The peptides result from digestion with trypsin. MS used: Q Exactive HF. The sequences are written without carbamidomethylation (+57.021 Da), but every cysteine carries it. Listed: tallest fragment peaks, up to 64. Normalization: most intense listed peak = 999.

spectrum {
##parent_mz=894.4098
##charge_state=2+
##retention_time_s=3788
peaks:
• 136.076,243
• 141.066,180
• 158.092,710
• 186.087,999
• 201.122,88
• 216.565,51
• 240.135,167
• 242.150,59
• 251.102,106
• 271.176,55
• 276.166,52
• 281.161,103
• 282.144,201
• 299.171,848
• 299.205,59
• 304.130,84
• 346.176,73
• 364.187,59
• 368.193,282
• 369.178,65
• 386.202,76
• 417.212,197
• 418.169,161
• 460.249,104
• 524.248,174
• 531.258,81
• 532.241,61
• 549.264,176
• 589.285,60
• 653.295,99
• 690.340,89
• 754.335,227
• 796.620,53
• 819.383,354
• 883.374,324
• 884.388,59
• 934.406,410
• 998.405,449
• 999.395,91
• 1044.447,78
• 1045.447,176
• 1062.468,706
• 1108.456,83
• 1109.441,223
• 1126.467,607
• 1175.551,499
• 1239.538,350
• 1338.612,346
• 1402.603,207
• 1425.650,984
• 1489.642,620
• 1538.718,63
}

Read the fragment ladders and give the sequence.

The precursor ion at m/z 894.4098 carries charge 2+, so its neutral mass is 1786.805 Da.

Reading the y ions from the C-terminus, with water plus a proton (19.018) as the start:
y2 276.166: +257.148 = a gap, perhaps E + K, or R + T
y4 524.248: +248.082 = a gap, perhaps M(+15.99) + T
y5 653.295: +129.047 = E
y6 754.335: +101.040 = T
y7 883.374: +129.039 = E
y8 998.405: +115.031 = D
y9 1126.467: +128.062 = Q
y10 1239.538: +113.071 = L/I
y11 1402.603: +163.065 = Y
y12 1489.642: +87.039 = S
MH+ exceeds the last y ion by 298.17, corresponding to a stretch of undetermined residues

b ions in order from the N-terminus, measured from a proton (1.007):
b2 186.087: +185.080 = a gap, perhaps A + N, or G + Q
b3 299.171: +113.084 = L/I
b4 386.202: +87.031 = S
b5 549.264: +163.062 = Y

So far the sequence reads <gap 185.080>LSYLQDETE<gap 248.082><gap 257.148>, with masses in place of the unread parts. Any L could be I.

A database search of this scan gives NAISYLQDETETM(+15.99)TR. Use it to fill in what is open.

185.080 = NA (calculated 185.080)
248.082 = TM(+15.99) (calculated 248.083)
257.148 = TR (calculated 257.149)
Calculated mass 1786.804 Da; observed 1786.805 Da.

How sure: 99%
Labelled peaks: imm Y at 136.076; a2 at 158.092; b2 at 186.087; internal IS at 201.122; internal LQ at 242.150; internal SY at 251.102; a3 at 271.176; y2 at 276.166; b3-H2O at 281.161; b3-NH3 at 282.144; b3 at 299.171; internal ISY-H2O at 346.176; internal ISY at 364.187; b4-H2O at 368.193; b4-NH3 at 369.178; b4 at 386.202; y4-CH4SO at 460.249; y4 at 524.248; b5-H2O at 531.258; b5-NH3 at 532.241; b5 at 549.264; y5 at 653.295; y6-CH4SO at 690.340; y6 at 754.335; y7-CH4SO at 819.383; y7 at 883.374; y8-CH4SO at 934.406; y8 at 998.405; y9-CH4SO at 1062.468; y9-H2O at 1108.456; y9-NH3 at 1109.441; y9 at 1126.467; y10-CH4SO at 1175.551; y10 at 1239.538; y11-CH4SO at 1338.612; y11 at 1402.603; y12-CH4SO at 1425.650; y12 at 1489.642; y13-CH4SO at 1538.718